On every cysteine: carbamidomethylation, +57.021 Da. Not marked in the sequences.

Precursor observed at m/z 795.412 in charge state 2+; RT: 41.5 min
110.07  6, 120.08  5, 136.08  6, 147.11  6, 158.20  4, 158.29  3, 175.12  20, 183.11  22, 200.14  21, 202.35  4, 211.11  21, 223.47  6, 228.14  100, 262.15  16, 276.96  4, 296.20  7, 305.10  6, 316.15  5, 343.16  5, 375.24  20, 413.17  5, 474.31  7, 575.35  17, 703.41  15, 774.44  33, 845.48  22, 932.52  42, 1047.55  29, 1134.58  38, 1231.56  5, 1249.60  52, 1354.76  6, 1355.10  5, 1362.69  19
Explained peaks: {"y1+": 175.12, "a2+": 200.14, "b2-NH3+": 211.11, "b2+": 228.14, "y2+": 262.15, "int(LDS)": 316.15, "int(NLD)": 343.16, "y3+": 375.24, "y4+": 474.31, "y5+": 575.35, "y6+": 703.41, "y7+": 774.44, "y8+": 845.48, "y9+": 932.52, "y10+": 1047.55, "y11+": 1134.58, "y12+": 1249.60, "y13+": 1362.69}
Hits:
1. LNLDSDSAAQTVLSR | confident
Molecular formula: C65H112N20O26
Monoisotopic mass: 1588.8057 Da
Matched intensity: 83%
Cleavages seen: 13 of 14
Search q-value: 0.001
Protein's organism: Sordaria macrospora

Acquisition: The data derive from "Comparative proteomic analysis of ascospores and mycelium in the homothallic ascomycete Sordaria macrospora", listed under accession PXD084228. Species sampled: Sordaria macrospora. The protease here was trypsin. Instrument = Q Exactive HF; fragmentation = HCD.